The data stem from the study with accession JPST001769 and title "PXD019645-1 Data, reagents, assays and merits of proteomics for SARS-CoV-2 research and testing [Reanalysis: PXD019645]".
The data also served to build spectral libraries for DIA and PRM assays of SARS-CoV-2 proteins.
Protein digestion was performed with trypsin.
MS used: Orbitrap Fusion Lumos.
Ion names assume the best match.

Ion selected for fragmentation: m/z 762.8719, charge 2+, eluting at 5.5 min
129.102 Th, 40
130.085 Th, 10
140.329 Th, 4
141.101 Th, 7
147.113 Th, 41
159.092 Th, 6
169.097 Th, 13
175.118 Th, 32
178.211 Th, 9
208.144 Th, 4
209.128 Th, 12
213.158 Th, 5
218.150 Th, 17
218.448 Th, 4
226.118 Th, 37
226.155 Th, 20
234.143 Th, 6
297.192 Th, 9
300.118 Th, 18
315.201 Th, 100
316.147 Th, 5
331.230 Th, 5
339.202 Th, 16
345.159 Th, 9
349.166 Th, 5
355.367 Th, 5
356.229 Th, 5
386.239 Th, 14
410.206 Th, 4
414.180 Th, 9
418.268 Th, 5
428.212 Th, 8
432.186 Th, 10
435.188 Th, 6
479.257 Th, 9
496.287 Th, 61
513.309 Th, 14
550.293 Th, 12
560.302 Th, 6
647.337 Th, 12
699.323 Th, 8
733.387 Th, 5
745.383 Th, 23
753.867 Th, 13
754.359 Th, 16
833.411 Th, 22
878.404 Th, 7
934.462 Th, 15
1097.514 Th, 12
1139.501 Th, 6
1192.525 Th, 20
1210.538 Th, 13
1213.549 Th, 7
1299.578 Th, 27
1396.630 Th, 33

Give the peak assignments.
147.113 y1; 218.150 y2; 315.201 y3; 386.239 y4; 560.302 y6; 647.337 y7; 833.411 y8; 934.462 y9; 1097.514 y10; 1299.578 y12; 1396.630 y13; 226.155 b2; 428.212 b4; 878.404 b7; 1139.501 b10; 1210.538 b11; 129.102 y1-H2O; 130.085 y1-NH3; 297.192 y3-H2O; 208.144 b2-H2O; 209.128 b2-NH3; 410.206 b4-H2O; 1192.525 b11-H2O; 753.867 prec-H2O++; 754.359 prec-NH3++; 141.101 internal-AP-CO; 169.097 internal-AP; 300.118 internal-PSD; 159.092 Imm-W

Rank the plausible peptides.
KPSDYTWSSSAPAK, probability 0.99

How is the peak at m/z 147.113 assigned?
Identity of m/z 147.113: y1 - the last residue (K), charge 1+.

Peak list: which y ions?
y1, y2, y3, y4, y6, y7, y8, y9, y10, y12 and y13.

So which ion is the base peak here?
mz=315.201; ion=y3; description=the last 3 residues (PAK), charge 1+

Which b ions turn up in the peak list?
b2, b4, b7, b10 and b11.